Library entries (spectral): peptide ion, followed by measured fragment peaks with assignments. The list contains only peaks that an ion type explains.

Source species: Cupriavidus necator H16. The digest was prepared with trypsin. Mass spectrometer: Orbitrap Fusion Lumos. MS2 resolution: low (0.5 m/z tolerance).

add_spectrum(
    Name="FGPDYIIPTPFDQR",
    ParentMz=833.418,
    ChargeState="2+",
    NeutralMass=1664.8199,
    data=[(174.9,6,"y1"),(187.1,6,"b2-H2O"),(303.1,25,"y2"),(417.1,14,"b4"),(552.2,10,"a5"),(580.1,8,"b5"),(662.1,6,"y5"),(665.3,13,"a6"),(693.1,14,"b6"),(843.3,7,"y7-NH3"),(860.3,100,"y7"),(861.3,9,"y7 M+1"),(973.4,57,"y8"),(1086.4,26,"y9"),(1249.5,7,"y10")]
)
Probability: 99%

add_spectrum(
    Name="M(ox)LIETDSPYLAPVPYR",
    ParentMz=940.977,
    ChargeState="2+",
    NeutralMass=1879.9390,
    data=[(233.1,99,"a2"),(261.0,67,"b2"),(356.2,27,"b3-H2O"),(374.1,100,"b3"),(435.1,79,"y3"),(503.2,28,"b4"),(604.2,57,"b5"),(701.1,32,"b6-H2O"),(702.5,36,"y6"),(788.2,22,"b7-H2O"),(1075.5,93,"y9"),(1076.4,32,"y9 M+1"),(1162.5,97,"y10"),(1163.5,27,"y10 M+1"),(1277.5,59,"y11"),(1378.6,100,"y12"),(1489.7,28,"y13-H2O"),(1507.6,98,"y13"),(1620.8,60,"y14"),(1621.8,47,"y14 M+1")]
)
Probability: 99%

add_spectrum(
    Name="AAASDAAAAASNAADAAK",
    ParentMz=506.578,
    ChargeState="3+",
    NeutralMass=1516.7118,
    data=[(142.9,77,"b2"),(147.0,45,"y1"),(214.0,37,"b3"),(218.1,48,"y2"),(273.1,30,"a4"),(283.0,46,"b4-H2O"),(351.1,30,"b9^2"),(377.3,35,"b10-H2O^2"),(475.2,56,"y5"),(487.1,75,"b6"),(546.3,55,"y6"),(558.1,81,"b7 or b14^2"),(629.2,55,"b8"),(652.7,34,"y15^2"),(660.3,32,"y7"),(747.4,36,"y8"),(818.3,100,"y9"),(872.3,41,"y10-NH3"),(889.3,43,"y10"),(960.4,55,"y11")]
)
Probability: 99%

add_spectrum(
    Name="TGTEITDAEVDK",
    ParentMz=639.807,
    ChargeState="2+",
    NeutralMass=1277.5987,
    data=[(140.9,22,"b2-H2O"),(159.0,54,"b2"),(242.0,35,"b3-H2O"),(262.1,35,"y2"),(389.0,68,"b4"),(676.1,44,"y6"),(777.2,100,"y7"),(890.2,36,"y8"),(1019.5,40,"y9")]
)
Probability: 99%